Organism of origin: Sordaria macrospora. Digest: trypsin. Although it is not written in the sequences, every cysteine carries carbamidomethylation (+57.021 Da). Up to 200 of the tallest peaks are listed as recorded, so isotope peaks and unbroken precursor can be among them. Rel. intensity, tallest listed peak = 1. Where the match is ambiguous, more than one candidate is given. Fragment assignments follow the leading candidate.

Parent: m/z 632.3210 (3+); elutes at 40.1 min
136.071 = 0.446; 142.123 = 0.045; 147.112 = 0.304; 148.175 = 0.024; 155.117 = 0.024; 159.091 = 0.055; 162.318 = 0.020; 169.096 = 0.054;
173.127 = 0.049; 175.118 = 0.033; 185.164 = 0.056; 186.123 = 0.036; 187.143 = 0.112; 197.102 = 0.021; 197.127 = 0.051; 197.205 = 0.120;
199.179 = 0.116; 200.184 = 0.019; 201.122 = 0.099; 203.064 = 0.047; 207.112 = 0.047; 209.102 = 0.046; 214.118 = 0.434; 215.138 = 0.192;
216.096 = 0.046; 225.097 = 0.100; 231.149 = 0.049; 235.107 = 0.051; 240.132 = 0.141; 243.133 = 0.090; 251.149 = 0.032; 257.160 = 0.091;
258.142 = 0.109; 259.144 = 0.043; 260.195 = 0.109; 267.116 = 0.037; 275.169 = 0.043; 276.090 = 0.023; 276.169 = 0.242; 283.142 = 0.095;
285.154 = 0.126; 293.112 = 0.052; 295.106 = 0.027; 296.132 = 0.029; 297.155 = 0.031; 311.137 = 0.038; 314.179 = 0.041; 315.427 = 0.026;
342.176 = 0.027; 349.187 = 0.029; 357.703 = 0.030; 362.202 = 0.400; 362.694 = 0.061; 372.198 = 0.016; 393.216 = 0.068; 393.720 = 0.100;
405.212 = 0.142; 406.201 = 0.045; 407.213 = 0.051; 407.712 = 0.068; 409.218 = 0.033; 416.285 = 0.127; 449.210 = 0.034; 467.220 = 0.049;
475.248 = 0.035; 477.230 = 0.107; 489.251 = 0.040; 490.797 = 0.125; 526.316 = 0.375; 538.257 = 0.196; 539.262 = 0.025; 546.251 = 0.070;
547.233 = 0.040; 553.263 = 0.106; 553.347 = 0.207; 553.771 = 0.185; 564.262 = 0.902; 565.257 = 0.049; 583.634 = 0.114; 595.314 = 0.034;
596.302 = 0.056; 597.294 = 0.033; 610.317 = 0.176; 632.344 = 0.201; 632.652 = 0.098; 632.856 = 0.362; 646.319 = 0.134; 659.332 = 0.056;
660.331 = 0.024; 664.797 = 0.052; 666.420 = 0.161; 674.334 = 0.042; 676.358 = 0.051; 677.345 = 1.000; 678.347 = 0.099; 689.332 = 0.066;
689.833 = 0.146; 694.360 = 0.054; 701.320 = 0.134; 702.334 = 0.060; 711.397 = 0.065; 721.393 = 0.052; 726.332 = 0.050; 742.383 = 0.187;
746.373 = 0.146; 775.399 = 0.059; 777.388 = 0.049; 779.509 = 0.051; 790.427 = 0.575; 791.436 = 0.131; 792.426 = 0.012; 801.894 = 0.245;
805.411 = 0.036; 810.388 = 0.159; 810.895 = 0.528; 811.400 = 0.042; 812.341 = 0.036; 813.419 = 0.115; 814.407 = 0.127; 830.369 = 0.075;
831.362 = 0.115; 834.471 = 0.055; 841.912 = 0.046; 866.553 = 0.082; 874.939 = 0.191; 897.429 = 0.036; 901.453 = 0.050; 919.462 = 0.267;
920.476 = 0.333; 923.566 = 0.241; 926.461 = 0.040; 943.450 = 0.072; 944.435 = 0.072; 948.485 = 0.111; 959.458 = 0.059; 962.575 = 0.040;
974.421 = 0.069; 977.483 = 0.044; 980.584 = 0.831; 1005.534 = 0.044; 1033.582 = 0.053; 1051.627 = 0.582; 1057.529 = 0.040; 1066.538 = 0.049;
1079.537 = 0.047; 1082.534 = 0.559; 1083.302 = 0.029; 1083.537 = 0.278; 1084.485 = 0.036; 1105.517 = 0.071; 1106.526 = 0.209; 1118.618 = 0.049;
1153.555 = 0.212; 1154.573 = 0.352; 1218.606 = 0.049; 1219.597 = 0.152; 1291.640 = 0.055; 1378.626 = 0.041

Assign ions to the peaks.
y1 147.112, internal IS-CO 173.127, internal SH-CO 197.102, internal IS 201.122, internal SD 203.064, internal AY-CO 207.112, internal HA 209.102, internal EI-CO 215.138, internal SQ 216.096, internal SH 225.097, internal AY 235.107, internal EI 243.133, y2-H2O 257.160, y2-NH3 258.142, y2-NH3 iso1 259.144, y2 275.169, b2 276.169, internal YE 293.112, internal SHA 296.132, y3 362.202, b6-H2O^2 362.694, b3 405.212, b7^2 407.213, internal ISHA 409.218, internal EISH 467.220, y4 477.230, y5-H2O 546.251, y5-NH3 547.233, b9^2 553.263, y5 564.262, y6-H2O 659.332, y6-H2O iso1 660.331, y6 677.345, y6 iso1 678.347, y12^2 689.332, b6 742.383, y7 790.427, y7 iso1 791.436, b14-H2O^2 801.894, y14^2 810.388, b14^2 810.895, b14^2 iso1 811.400, b7 813.419, b15^2 874.939, y8-H2O 901.453, y8 919.462, b8-NH3 959.458, y9 1082.534, y9 iso1 1083.537, b9 1105.517, y10 1153.555, b10 1218.606

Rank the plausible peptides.
FKEISHAYEILSDSQK
Probability correct: 99%
Lower-ranked matches: none in contention

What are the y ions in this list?
y1, y2, y3, y4, y5, y6, y7, y8, y9, y10, y12 and y14.

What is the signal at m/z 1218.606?
The signal at m/z 1218.606 is annotated b10: the first 10 residues (FKEISHAYEI), charge 1+.

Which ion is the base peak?
The annotation at m/z 677.345 is y6, which stands for the last 6 residues (LSDSQK), charge 1+.

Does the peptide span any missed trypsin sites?
1 skipped, after K2.